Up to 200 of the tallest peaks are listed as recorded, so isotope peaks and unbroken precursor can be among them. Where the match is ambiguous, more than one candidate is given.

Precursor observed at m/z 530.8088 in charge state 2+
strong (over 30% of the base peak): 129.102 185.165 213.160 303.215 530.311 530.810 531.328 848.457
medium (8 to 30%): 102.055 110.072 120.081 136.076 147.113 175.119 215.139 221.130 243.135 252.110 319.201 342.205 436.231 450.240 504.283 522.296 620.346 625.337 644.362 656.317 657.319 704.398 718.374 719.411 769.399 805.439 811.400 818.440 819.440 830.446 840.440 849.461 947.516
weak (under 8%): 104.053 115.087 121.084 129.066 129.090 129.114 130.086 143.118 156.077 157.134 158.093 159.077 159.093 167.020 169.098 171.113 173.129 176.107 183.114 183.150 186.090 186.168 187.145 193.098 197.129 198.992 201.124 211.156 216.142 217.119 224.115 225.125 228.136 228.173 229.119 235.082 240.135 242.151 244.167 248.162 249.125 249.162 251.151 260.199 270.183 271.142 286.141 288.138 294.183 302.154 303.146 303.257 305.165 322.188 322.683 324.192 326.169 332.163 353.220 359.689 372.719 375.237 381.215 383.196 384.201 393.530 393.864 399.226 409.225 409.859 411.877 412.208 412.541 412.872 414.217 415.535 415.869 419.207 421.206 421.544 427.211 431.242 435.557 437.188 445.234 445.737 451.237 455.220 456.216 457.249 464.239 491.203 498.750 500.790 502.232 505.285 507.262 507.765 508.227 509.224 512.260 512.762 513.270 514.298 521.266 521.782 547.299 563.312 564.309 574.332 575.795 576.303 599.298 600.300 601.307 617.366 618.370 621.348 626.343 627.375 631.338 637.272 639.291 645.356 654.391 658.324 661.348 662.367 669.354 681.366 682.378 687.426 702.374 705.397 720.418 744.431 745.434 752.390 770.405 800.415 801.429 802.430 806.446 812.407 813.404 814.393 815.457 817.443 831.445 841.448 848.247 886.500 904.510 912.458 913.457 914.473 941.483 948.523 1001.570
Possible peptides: {"IVEVGIMATK": 0.99}
Modified residues: none | Formula: C47H85N11O14S | Calculated mass: 1059.5998 Da | Mass error: +3.0 ppm | Backbone bonds with an ion: 8 of 9 | Protein's organism: Methanococcus maripaludis | Measured neutral mass: 1059.603 Da
Fragment ions: 147.113 [y1], 248.162 [y2], 319.201 [y3], 450.240 [y4], 620.346 [y6], 719.411 [y7], 848.457 [y8], 947.516 [y9], 213.160 [b2], 342.205 [b3], 129.102 [y1-H2O], 130.086 [y1-NH3], 830.446 [y8-H2O], 324.192 [b3-H2O], 185.165 [a2], 522.296 [precursor-NH3++], 530.810 [precursor++], 270.183 [int(VGI)], 286.141 [int(EVG)], 302.154 [int(GIM)], 399.226 [int(EVGI)], 102.055 [imm. E], 104.053 [imm. M], 186.168 [a2 isotope], 621.348 [y6 isotope], 720.418 [y7 isotope], 831.445 [y8-H2O isotope], 849.461 [y8 isotope], 948.523 [y9 isotope]
Probably mixed in: NHGQAEKYLHTALGYNFR [z=4] - 175.119 [y1], 252.110 [b2], 322.188 [y2], 436.231 [y3], 437.188 [b4], 508.227 [b5], 599.298 [y4], 637.272 [b6], 656.317 [y5], 769.399 [y6], 840.440 [y7], 941.483 [y8]

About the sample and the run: The study covers Nitratidesulfovibrio vulgaris str. Hildenborough and Methanococcus maripaludis S2. Sample conditions: treatment: monoculture; material: whole cells; medium: CCMA medium, anaerobic, 37 °C; time: stationary phase. Proteins were subjected to digestion with trypsin. Run on Orbitrap Exploris 480, fragmented with HCD.